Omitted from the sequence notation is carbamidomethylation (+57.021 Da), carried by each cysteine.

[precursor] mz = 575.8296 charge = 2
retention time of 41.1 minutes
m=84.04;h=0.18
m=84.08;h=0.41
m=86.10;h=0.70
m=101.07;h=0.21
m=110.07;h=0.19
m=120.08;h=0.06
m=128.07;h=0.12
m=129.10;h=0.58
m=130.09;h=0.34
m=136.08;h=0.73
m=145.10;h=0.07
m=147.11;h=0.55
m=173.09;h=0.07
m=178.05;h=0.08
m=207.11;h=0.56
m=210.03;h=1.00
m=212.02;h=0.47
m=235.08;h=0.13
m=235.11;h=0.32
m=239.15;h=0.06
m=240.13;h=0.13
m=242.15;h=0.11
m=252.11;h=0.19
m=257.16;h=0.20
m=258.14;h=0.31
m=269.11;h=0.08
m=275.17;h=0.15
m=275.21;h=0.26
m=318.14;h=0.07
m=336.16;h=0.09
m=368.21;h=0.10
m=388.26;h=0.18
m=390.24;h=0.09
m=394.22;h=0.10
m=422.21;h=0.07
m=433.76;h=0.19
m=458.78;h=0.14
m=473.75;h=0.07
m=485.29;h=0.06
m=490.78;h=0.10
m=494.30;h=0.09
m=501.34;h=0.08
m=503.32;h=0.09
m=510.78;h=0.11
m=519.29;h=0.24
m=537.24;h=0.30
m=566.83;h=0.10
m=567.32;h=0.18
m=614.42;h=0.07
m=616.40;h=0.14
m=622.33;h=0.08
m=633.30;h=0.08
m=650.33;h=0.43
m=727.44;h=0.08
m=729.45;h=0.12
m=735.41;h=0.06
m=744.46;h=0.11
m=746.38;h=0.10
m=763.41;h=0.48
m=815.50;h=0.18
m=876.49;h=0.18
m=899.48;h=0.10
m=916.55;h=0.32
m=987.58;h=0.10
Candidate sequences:
1) IGNHDIILQK (prob. 99%)
Modifications: none; Elemental formula: C51H87N15O15; Calculated monoisotopic mass: 1149.6506 Da; Share of listed intensity explained: 55%; Bonds covered: 9 of 9; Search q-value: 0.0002; Observed mass: 1149.645 Da; Residues the ladder does not order: none
Peak assignments: {"84.04": "imm Q-NH3", "84.08": "imm K-NH3", "86.10": "imm L/I", "101.07": "imm Q", "110.07": "imm H", "129.10": "y_1-H2O", "130.09": "y_1-NH3", "147.11": "y_1", "242.15": "LQ internal", "252.11": "NH internal", "257.16": "a_3", "258.14": "y_2-NH3", "275.17": "y_2", "388.26": "y_3", "394.22": "a_4", "422.21": "b_4", "433.76": "y_7(2+)", "490.78": "y_8(2+)", "501.34": "y_4", "510.78": "y_9-NH3(2+)", "519.29": "y_9(2+)", "537.24": "b_5", "566.83": "p-H2O(2+)", "567.32": "p-NH3(2+)", "614.42": "y_5", "622.33": "a_6", "633.30": "b_6-NH3", "650.33": "b_6", "729.45": "y_6", "735.41": "a_7", "746.38": "b_7-NH3", "763.41": "b_7", "876.49": "b_8"}

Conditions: Sample source (organism): Segatella baroniae B14. Cleavage enzyme: trypsin. Recorded with HCD fragmentation (instrument: Q Exactive HF).